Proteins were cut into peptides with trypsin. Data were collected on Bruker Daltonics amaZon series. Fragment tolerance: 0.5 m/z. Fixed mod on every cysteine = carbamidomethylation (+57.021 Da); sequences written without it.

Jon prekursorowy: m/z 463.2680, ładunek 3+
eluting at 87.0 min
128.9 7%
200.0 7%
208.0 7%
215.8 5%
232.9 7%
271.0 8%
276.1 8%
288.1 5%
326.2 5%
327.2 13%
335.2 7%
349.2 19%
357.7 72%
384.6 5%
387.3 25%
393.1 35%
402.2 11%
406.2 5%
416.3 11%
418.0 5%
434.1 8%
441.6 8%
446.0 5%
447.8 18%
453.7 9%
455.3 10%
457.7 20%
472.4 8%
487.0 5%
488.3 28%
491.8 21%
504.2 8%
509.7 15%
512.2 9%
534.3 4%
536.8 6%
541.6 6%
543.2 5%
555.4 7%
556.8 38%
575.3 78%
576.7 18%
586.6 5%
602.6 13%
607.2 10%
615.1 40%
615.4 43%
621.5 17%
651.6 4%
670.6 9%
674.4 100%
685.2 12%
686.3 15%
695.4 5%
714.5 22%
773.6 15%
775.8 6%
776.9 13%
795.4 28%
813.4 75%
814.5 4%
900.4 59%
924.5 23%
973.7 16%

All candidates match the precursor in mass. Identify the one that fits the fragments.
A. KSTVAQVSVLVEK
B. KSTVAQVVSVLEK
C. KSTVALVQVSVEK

Answer: B

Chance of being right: 0.99
Peaks accounted for: y2 (276.1); b7^2 (357.7); y7^2 (387.3); b4 (416.3); y9^2 (487.0); y4 (488.3); b11^2 (556.8); y5 (575.3); b6 (615.4); b12^2 or y12-18^2 (621.5); y6 (674.4); b7 (714.5); y7 (773.6); b8-18 (795.4); b8 (813.4); b8 M+1 (814.5); b9 (900.4)